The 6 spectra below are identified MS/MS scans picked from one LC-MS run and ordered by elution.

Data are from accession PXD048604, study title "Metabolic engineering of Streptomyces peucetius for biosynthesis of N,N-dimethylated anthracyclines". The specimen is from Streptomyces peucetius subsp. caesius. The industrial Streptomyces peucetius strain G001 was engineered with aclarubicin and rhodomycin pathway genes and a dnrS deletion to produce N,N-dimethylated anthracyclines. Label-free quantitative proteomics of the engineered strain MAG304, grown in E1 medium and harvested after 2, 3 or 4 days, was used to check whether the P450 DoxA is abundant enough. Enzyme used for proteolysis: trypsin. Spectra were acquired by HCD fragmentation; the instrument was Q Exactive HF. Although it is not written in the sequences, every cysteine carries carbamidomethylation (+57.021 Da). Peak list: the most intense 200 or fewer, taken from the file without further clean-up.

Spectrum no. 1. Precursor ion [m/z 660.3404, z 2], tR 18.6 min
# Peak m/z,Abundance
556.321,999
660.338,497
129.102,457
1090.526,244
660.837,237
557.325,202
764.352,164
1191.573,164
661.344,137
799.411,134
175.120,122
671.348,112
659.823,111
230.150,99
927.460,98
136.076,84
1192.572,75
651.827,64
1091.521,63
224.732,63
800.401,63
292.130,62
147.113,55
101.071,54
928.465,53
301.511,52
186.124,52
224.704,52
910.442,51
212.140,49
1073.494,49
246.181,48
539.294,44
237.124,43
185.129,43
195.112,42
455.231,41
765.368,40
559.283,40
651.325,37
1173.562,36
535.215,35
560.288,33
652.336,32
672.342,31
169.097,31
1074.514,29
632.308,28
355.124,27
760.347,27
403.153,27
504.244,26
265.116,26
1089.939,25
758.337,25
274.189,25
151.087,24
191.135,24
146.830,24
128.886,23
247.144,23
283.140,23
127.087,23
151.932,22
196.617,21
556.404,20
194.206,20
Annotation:
y1: 175.120
y2: 274.189
y5: 556.321
y6: 671.348
y7: 799.411
y8: 927.460
y9: 1090.526
y10: 1191.573
b2: 230.150
b6: 764.352
y5-NH3: 539.294
y8-NH3: 910.442
y8-H2O²⁺: 455.231
y9-NH3: 1073.494
y10-H2O: 1173.562
b2-H2O: 212.140
b4-NH3: 504.244
b5-NH3: 632.308
precursor-H2O²⁺: 651.325
precursor-NH3²⁺: 651.827
precursor²⁺: 660.338
int(PA): 169.097
int(TY-CO): 237.124
int(TY): 265.116
int(PAN): 283.140
int(YQ): 292.130
int(YQQD): 535.215
imm Q: 101.071
imm Y: 136.076
y5 iso1: 557.325
precursor²⁺ iso1: 660.837
precursor²⁺ iso2: 661.344
y8 iso1: 928.465
y9 iso1: 1091.521
y10 iso1: 1192.572
Peptide matches: {"KTYQQDPANVR": "99%"}
Precursor error: +2.5 ppm | Share of listed intensity explained: 72% | Order not fixed by the main ion series: P7-N9

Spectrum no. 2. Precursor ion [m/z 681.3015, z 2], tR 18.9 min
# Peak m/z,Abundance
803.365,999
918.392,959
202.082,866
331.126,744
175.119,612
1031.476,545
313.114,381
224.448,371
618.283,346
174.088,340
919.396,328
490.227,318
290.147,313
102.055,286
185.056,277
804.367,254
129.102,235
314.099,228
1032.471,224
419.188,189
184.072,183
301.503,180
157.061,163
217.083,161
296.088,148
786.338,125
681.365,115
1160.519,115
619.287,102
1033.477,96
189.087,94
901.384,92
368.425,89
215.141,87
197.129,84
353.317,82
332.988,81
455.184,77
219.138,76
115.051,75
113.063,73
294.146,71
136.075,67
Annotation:
y1: 175.119
y2: 290.147
y3: 419.188
y4: 490.227
y5: 618.283
y7: 803.365
y8: 918.392
y9: 1031.476
y10: 1160.519
b2: 202.082
b3: 331.126
y7-NH3: 786.338
b2-H2O: 184.072
b2-NH3: 185.056
b3-H2O: 313.114
b3-NH3: 314.099
a2: 174.088
int(SE-CO): 189.087
int(SE): 217.083
imm E: 102.055
y5 iso1: 619.287
y7 iso1: 804.367
y8 iso1: 919.396
y9 iso1: 1032.471
y9 iso2: 1033.477
Peptide matches: {"NSELDGQQAEDR": "99%"}
Precursor error: +2.2 ppm | Share of listed intensity explained: 81% | Species: Streptomyces peucetius | Order not fixed by the main ion series: N1-S2, G6-Q7

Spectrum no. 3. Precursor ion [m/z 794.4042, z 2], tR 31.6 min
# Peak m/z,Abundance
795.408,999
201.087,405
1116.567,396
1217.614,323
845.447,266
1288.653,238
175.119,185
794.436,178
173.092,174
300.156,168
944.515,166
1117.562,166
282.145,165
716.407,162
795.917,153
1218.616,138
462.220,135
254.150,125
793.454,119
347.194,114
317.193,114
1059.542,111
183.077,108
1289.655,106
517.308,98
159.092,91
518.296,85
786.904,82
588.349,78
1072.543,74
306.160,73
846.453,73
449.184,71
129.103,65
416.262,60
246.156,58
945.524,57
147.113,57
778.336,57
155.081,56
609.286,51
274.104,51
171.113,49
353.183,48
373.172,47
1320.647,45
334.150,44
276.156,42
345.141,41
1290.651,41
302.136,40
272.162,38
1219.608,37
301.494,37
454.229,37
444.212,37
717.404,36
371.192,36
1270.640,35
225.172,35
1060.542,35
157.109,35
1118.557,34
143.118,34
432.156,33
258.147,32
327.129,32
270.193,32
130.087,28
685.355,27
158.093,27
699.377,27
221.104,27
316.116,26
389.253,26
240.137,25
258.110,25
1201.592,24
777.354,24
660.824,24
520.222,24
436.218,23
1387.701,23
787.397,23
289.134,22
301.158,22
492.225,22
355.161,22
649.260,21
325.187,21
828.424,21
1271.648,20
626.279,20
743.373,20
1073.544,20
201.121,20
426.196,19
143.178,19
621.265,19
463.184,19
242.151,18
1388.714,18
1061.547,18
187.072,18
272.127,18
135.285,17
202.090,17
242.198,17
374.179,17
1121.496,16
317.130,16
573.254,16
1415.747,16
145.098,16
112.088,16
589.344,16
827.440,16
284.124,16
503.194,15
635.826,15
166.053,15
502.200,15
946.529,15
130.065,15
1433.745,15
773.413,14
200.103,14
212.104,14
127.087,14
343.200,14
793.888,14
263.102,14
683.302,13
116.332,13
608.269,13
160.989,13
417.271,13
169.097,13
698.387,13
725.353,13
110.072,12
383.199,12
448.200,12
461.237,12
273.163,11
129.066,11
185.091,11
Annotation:
y1: 175.119
y2: 246.156
y3: 317.193
y4: 416.262
y5: 517.308
y6: 588.349
y7: 716.407
y8: 845.447
y9: 944.515
y10: 1059.542
y11: 1116.567
y12: 1217.614
y13: 1288.653
b2: 201.087
b3: 300.156
b4: 371.192
y1-H2O: 157.109
y1-NH3: 158.093
y7-NH3: 699.377
y8-H2O: 827.440
y8-NH3: 828.424
y13-H2O: 1270.640
y13-H2O²⁺: 635.826
y14-H2O²⁺: 685.355
b2-H2O: 183.077
b3-H2O: 282.145
b4-H2O: 353.183
b5-H2O: 454.229
b7-H2O: 626.279
b8-H2O: 725.353
a2: 173.092
a3: 272.162
a4: 343.200
int(AV-CO): 143.118
int(AV): 171.113
int(QA): 200.103
int(AVA): 242.151
int(EQ): 258.110
int(GDV): 272.127
int(TGD): 274.104
int(ATGD): 345.141
int(TGDV): 373.172
imm R-NH3: 112.088
b2 iso1: 202.090
a3 iso1: 273.163
b3 iso1: 301.158
int(TGDV) iso1: 374.179
y7 iso1: 717.404
y8 iso1: 846.453
y9 iso1: 945.524
y9 iso2: 946.529
y10 iso1: 1060.542
y10 iso2: 1061.547
y11 iso1: 1117.562
y11 iso2: 1118.557
y12 iso1: 1218.616
y13-H2O iso1: 1271.648
y13 iso1: 1289.655
y13 iso2: 1290.651
Peptide matches: {"EAVATGDVEQATVAAR": "99%"}
Precursor error: +2.4 ppm | Share of listed intensity explained: 54% | Species: Streptomyces peucetius | Order not fixed by the main ion series: E1-A2

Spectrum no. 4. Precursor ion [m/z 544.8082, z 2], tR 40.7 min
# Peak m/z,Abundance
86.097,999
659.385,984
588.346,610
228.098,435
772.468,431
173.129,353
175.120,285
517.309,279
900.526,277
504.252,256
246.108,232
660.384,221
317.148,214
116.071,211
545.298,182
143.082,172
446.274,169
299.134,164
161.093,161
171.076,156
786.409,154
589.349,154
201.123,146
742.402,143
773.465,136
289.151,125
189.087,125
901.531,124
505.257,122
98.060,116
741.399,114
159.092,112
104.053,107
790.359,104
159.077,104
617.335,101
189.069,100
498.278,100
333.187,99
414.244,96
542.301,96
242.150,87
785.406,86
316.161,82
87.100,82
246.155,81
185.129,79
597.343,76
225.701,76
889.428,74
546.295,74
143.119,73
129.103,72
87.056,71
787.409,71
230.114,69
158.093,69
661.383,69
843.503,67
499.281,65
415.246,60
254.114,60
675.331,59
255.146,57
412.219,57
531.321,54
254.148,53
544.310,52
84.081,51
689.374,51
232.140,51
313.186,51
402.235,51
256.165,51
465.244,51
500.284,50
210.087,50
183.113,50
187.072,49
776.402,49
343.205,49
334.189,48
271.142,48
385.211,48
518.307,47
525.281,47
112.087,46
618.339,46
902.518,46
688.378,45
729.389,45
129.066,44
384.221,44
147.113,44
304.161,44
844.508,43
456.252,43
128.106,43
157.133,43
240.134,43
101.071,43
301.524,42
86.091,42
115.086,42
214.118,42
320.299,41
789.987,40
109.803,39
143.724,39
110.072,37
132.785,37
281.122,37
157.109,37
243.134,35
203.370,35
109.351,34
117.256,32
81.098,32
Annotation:
y1: 175.120
y2: 232.140
y3: 333.187
y4: 446.274
y5: 517.309
y6: 588.346
y7: 659.385
y8: 772.468
y9: 843.503
y10: 900.526
b2: 189.087
b3: 246.108
b4: 317.148
y1-H2O: 157.109
y1-NH3: 158.093
y3-NH3: 316.161
b2-H2O: 171.076
b3-H2O: 228.098
b4-H2O: 299.134
b5-H2O: 412.219
a2: 161.093
a4: 289.151
int(GA-CO): 101.071
int(AA-CO): 115.086
int(GA): 129.066
int(AA): 143.082
int(AL-CO): 157.133
int(TG): 159.077
int(AL): 185.129
int(AAA): 214.118
int(TGA): 230.114
int(GAL): 242.150
int(ALA): 256.165
int(GALA): 313.186
imm L/I: 86.097
imm R-NH3: 112.087
imm L/I iso1: 87.100
y3 iso1: 334.189
y6 iso1: 589.349
y7 iso1: 660.384
y7 iso2: 661.383
y8 iso1: 773.465
y9 iso1: 844.508
y10 iso1: 901.531
Peptide matches: {"STGALAAALTGR": "99%"}
Precursor error: +3.0 ppm | Share of listed intensity explained: 59% | Species: Streptomyces peucetius | Order not fixed by the main ion series: S1-T2
Likely interfering peptide: RGGGGLVSGLSAIGSNAR [z=3] - y2 246.155, b6 498.278, y5 504.252, b7 597.343, y6 617.335, y7 688.378, b9 741.399

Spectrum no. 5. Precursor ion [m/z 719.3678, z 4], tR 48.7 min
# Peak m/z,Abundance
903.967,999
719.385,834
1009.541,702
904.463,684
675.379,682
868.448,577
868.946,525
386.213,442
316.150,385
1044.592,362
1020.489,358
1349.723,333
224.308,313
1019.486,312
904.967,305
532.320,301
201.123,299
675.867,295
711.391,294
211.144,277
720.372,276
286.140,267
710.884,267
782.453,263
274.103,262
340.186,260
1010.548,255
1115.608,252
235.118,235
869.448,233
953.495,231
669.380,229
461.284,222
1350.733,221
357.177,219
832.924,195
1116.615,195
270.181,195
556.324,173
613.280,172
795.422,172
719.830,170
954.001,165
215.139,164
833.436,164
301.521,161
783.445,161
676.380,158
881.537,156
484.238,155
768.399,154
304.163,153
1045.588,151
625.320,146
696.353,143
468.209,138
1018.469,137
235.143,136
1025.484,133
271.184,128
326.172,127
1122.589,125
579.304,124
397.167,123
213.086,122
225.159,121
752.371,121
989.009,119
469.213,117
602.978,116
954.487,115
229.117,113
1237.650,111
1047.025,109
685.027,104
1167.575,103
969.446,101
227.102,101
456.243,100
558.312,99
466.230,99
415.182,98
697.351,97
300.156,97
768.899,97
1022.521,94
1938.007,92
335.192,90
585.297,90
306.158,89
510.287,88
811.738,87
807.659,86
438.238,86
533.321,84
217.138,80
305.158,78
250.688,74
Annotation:
y4: 461.284
y5: 532.320
y6: 669.380
y6²⁺: 335.192
y7: 782.453
y8: 881.537
y9: 1044.592
y10: 1115.608
y10²⁺: 558.312
y12: 1349.723
y12²⁺: 675.379
y13²⁺: 710.884
y14²⁺: 768.399
y15²⁺: 832.924
y16²⁺: 868.448
y16³⁺: 579.304
y17²⁺: 903.967
y17³⁺: 602.978
y18²⁺: 953.495
y19²⁺: 989.009
b3: 274.103
b5: 484.238
b6: 613.280
b10: 969.446
y22-H2O²⁺: 1122.589
b5-H2O: 466.230
a5: 456.243
int(GLD): 286.140
int(IEG): 300.156
int(APH): 306.158
int(DPI): 326.172
int(PIE): 340.186
int(GLDA): 357.177
int(EGLD): 415.182
int(PIEGL): 510.287
int(PIEGLD): 625.320
y5 iso1: 533.321
y13²⁺ iso1: 711.391
y14²⁺ iso1: 768.899
y16²⁺ iso1: 868.946
y16²⁺ iso2: 869.448
y17²⁺ iso1: 904.463
y17²⁺ iso2: 904.967
y18²⁺ iso1: 954.001
y9 iso1: 1045.588
y10 iso1: 1116.615
y12 iso1: 1350.733
Peptide matches: {"TGDPIEGLDAVAAEDAPHAYVLHAGTKR": "99%"}
Precursor error: +3.9 ppm | Share of listed intensity explained: 53% | Species: Streptomyces peucetius | Order not fixed by the main ion series: T1-D3, P4-I5, G7-D9, P17-H18, G25-R28

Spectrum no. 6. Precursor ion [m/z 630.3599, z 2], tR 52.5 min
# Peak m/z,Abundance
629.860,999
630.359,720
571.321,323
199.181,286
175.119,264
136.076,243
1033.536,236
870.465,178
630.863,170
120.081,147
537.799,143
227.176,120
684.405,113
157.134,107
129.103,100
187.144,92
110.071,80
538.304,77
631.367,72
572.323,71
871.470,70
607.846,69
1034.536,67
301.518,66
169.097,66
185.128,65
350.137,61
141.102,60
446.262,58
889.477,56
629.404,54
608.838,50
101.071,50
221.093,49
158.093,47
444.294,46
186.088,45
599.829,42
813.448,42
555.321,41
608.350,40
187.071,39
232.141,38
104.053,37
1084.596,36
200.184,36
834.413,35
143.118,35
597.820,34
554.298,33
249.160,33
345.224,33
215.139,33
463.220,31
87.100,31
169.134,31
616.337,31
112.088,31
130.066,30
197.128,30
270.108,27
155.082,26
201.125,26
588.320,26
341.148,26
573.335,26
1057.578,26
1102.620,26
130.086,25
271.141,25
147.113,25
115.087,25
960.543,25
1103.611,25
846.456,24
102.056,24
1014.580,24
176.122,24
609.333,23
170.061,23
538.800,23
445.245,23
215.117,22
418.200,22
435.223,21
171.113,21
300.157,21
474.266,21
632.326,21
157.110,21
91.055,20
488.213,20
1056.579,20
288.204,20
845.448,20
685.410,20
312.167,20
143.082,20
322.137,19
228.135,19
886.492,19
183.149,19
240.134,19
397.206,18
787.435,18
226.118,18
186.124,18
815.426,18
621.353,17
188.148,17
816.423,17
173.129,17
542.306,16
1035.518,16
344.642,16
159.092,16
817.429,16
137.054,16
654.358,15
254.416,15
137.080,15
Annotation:
y1: 175.119
y4: 474.266
y5: 571.321
y6: 684.405
y7: 813.448
y8: 870.465
y9: 1033.536
b2: 227.176
y1-H2O: 157.110
y1-NH3: 158.093
y5-NH3: 554.298
a2: 199.181
precursor-H2O²⁺: 621.353
int(GEI): 300.157
int(YGE): 350.137
int(GEIP): 397.206
int(LYGE): 463.220
imm E: 102.056
imm R-NH3: 112.088
imm Y: 136.076
imm Y iso1: 137.080
y1 iso1: 176.122
a2 iso1: 200.184
y5 iso1: 572.323
y6 iso1: 685.410
y8 iso1: 871.470
y9 iso1: 1034.536
Peptide matches: {"LLYGEIPGLER": "90%"}
Precursor error: +10.4 ppm | Share of listed intensity explained: 32% | Species: Streptomyces peucetius | Order not fixed by the main ion series: G8-E10